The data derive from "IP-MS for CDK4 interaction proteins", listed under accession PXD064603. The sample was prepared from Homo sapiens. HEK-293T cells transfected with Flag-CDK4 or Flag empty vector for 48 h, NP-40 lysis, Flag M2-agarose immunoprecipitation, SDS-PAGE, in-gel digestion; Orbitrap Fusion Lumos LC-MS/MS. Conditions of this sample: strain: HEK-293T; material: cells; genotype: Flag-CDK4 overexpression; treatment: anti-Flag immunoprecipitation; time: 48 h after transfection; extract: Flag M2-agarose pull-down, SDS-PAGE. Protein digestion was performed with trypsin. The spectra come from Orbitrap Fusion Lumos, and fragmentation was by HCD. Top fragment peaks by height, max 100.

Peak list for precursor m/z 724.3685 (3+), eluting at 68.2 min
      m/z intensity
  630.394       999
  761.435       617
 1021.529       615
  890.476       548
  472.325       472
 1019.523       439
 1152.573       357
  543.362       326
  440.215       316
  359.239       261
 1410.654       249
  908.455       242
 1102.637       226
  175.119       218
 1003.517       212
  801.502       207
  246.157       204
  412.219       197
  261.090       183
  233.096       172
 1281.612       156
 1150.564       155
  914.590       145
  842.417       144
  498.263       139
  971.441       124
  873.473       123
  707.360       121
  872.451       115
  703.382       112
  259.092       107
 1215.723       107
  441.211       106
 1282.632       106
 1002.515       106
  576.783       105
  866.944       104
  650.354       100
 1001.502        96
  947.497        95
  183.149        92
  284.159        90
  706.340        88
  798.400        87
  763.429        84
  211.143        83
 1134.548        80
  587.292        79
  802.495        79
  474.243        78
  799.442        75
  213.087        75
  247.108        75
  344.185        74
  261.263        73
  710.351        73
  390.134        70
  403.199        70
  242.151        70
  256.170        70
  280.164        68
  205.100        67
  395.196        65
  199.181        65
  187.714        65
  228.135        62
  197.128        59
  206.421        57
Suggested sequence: GN(+0.98)GPLPLGGSGLMEEMSALLAR
Chance of being right: 0.95
Theoretical neutral mass: 2170.0762 Da; Error: +3.4 ppm; Intensity explained: 67%; Bond coverage: 13 of 21; From protein: Protein enabled homolog (ENAH, Q8N8S7); Organism: Homo sapiens; Measured neutral mass: 2170.084 Da; Residues the ladder does not order: G1-L5, P6-L7, G8-G11
Ions assigned:
175.119 y1
183.149 internal-PL-CO
211.143 internal-PL
228.135 internal-LGG
233.096 internal-ME-CO
246.157 y2
259.092 internal-EE
261.090 internal-ME
359.239 y3
390.134 internal-MEE
403.199 internal-MSAL
412.219 a5
440.215 b5
472.325 y4
543.362 y5
630.394 y6
650.354 b7
761.435 y7
890.476 y8
908.455 b11
1001.502 y9-H2O
1003.517 b12-H2O
1019.523 y9
1021.529 b12
1134.548 b13-H2O
1150.564 y10
1152.573 b13
1281.612 b14
1410.654 b15